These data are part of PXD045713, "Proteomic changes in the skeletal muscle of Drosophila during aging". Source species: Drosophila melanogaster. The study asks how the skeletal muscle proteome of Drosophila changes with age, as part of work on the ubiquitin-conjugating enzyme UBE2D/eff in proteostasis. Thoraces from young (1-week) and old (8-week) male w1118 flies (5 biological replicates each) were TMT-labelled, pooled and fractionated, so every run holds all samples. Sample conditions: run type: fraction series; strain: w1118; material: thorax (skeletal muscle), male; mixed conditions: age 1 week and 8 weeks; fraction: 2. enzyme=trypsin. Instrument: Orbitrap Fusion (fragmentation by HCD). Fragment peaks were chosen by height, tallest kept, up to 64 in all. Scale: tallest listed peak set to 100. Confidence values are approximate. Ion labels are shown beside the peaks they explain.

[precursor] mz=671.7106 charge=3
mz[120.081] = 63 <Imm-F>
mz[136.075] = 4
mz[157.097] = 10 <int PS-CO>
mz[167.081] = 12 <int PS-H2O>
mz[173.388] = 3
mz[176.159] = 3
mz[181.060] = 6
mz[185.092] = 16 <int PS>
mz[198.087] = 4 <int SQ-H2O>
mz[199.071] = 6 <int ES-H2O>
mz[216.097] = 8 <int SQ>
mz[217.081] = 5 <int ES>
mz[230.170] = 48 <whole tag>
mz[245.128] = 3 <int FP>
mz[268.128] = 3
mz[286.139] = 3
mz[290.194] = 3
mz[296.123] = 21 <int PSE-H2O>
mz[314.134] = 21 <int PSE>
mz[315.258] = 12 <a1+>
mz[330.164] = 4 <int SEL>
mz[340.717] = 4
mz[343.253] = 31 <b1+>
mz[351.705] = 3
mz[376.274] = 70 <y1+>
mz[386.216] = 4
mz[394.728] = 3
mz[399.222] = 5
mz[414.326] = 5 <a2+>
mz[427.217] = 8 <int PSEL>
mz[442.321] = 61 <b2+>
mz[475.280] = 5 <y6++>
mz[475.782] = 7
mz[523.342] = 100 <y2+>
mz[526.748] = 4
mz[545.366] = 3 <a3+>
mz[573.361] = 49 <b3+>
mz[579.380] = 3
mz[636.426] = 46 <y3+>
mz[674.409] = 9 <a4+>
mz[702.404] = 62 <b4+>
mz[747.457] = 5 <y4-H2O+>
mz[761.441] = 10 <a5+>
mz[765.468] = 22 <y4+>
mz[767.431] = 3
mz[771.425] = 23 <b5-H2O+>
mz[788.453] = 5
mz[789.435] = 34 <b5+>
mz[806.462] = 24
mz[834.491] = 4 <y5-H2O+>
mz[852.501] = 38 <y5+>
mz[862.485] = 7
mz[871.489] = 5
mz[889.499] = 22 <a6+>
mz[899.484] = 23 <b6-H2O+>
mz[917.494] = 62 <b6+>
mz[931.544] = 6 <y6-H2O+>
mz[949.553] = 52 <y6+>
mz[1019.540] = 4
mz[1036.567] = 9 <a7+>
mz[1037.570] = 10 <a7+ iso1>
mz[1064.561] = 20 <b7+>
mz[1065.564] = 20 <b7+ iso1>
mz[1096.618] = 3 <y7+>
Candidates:
1. [TMT6plex]-IVMESQFPSELFK[TMT6plex] (prob. 99%)
PTMs: a TMT 6/10/11-plex tag on the N-terminus and a TMT 6/10/11-plex tag on K13 | Elemental formula: C88[13C]8H151N17[15N]2O25S | Backbone bonds with an ion: 12 of 12 | Precursor neutral mass: 2012.110 Da | Order not shown by the fragments: none